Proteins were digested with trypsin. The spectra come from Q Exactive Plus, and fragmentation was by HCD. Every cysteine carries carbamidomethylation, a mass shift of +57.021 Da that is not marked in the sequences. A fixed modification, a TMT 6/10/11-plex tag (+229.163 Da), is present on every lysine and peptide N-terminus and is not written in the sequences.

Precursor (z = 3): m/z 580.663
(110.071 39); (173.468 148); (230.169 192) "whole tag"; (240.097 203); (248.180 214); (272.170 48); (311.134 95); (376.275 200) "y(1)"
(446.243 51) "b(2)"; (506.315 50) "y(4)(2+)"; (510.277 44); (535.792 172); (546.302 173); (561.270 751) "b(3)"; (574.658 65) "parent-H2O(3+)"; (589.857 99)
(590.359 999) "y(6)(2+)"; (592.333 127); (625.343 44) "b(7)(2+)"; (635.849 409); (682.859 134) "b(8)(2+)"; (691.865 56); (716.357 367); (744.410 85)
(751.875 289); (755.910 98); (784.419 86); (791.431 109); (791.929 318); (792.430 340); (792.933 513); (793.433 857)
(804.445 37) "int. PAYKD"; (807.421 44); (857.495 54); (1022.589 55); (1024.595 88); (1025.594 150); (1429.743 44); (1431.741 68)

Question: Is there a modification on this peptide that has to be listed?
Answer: No, none.

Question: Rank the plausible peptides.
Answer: SEDPAYKDK (98%)